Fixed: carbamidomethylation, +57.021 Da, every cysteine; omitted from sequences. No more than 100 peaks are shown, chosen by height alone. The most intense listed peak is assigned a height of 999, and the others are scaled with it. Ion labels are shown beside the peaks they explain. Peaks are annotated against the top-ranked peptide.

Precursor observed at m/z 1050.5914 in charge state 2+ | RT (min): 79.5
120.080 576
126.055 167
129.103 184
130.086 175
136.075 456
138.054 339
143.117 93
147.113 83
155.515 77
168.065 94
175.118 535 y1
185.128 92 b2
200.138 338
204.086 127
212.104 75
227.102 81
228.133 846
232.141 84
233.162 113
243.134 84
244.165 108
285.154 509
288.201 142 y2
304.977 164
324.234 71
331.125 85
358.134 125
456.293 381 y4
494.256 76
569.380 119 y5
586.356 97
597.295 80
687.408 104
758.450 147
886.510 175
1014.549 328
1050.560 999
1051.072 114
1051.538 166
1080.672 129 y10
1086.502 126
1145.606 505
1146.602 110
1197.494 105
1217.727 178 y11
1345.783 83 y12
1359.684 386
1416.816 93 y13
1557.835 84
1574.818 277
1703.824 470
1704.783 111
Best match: ALELEQAQHGDLLLLPALR - 0.99
Modifications: none
Calculated monoisotopic mass: 2099.1739 Da
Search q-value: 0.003
Protein match: Beta-1,3-galactosyltransferase 6 (B3galt6, Q91Z92)
Organism: Mus musculus
Observed mass: 2099.168 Da
Stretches of unproven order: A1-L2, E3-Q6, G10-L14, P16-A17

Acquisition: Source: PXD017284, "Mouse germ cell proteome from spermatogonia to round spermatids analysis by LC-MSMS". The sample derives from Mus musculus. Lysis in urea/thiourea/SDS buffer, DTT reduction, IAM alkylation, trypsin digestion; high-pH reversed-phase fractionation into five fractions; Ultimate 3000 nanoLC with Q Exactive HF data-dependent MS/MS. Conditions of this sample: material: male germ cells; fraction: fraction 3. Proteins were proteolysed with trypsin. Setup: Q Exactive HF, HCD.